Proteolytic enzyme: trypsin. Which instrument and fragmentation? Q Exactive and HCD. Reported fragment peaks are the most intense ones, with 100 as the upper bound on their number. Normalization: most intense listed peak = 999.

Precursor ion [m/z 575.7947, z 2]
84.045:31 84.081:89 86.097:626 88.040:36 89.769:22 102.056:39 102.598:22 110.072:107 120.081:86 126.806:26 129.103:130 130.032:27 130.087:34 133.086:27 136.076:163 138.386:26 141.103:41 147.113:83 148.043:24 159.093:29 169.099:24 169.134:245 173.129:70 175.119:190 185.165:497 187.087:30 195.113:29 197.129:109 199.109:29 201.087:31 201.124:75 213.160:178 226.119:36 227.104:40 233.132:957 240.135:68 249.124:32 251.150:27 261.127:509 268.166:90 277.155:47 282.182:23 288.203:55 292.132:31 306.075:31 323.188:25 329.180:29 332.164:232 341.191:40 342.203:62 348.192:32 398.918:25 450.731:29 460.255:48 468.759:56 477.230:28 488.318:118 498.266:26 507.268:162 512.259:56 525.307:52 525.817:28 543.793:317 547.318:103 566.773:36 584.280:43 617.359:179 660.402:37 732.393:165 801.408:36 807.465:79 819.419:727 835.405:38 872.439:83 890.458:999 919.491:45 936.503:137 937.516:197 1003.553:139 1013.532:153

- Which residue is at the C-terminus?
  That is arginine (R).

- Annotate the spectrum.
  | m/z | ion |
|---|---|
| 175.12 | y1 +R |
| 288.20 | y2 +L |
| 488.32 | y4 +SL |
| 617.36 | y5 +E |
| 732.39 | y6 +D |
| 819.42 | y7 +S |
| 890.46 | y8 +A |
| 1003.55 | y9 +L |
| 261.13 | b2 +M[Oxidation]L |
| 332.16 | b3 +A |
| 801.41 | y7-H2O |
| 872.44 | y8-H2O |
| 197.13 | b2-CH4SO |
| 268.17 | b3-CH4SO |
| 233.13 | a2 |
| 543.79 | prec-CH4SO++ |
| 173.13 | int(SL-CO) |
| 201.12 | int(SL) |
| 84.05 | immonium E-H2O |
| 86.10 | immonium L/I |
| 88.04 | immonium D |
| 102.06 | immonium E |

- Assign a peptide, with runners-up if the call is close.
  1. M[Oxidation]LASDESLLR (near certain, 99%)

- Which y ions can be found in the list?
  y1, y2, y4, y5, y6, y7, y8 and y9.